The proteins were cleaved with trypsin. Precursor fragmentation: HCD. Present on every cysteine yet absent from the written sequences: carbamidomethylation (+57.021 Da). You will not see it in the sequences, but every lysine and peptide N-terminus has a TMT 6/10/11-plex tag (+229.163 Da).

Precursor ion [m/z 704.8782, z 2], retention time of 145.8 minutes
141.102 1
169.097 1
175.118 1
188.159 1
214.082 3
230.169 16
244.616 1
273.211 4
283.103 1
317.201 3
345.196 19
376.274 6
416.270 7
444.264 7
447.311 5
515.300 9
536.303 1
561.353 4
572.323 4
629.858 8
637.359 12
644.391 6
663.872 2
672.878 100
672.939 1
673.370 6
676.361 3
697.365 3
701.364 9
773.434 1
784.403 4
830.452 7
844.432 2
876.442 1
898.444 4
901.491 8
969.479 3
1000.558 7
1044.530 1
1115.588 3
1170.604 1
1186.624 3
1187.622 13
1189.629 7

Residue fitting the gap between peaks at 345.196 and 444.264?
Observed 99.068, residue mass 99.068, matched to valine (V).

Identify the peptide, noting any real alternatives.
DVAGEM[+15.9949]NAK
Confidence: 99%

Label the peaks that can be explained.
whole tag 230.169
a1 317.201
b1 345.196
y1 376.274
a2 416.270
b2 444.264
y2 447.311
b3 515.300
y3 561.353
b4 572.323
y4-CH4SO 644.391
prec-CH4SO²⁺ 672.878
a5 673.370
b5 701.364
y5-CH4SO 773.434
b6-CH4SO 784.403
y6-CH4SO 830.452
y6-H2O 876.442
b7-CH4SO 898.444
y7-CH4SO 901.491
b8-CH4SO 969.479
y8-CH4SO 1000.558